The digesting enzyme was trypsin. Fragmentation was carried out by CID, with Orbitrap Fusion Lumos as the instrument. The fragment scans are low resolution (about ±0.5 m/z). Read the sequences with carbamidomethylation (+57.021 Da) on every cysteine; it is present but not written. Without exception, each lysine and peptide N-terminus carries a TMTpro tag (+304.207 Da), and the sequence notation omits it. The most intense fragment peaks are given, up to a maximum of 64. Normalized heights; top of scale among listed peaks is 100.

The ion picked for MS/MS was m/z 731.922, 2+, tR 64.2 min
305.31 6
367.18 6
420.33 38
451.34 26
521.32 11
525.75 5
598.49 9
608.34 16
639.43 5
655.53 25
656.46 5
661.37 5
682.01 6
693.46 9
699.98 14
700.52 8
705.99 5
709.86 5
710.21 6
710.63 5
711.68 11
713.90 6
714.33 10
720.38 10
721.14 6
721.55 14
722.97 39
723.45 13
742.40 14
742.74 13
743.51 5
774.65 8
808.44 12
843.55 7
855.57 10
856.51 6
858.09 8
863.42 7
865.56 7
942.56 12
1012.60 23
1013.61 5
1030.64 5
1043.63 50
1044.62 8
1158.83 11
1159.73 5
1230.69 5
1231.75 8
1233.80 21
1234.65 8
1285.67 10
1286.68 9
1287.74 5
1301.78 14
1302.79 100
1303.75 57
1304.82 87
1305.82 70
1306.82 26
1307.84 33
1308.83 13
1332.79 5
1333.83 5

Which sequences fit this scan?
DTSLSGFK
Certainty: 99%

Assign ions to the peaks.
{"y1": 451.34, "y2": 598.49, "y3": 655.53, "y4": 742.40, "y5": 855.57, "y6": 942.56, "y7": 1043.63, "b1": 420.33, "b2": 521.32, "b3": 608.34, "b4": 721.55, "b5": 808.44, "b6": 865.56, "b7": 1012.60, "a4": 693.46, "prec-H2O++": 722.97, "y3 13C": 656.46, "y5 13C": 856.51, "b7 13C": 1013.61, "y7 13C": 1044.62}

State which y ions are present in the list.
y1, y2, y3, y4, y5, y6 and y7.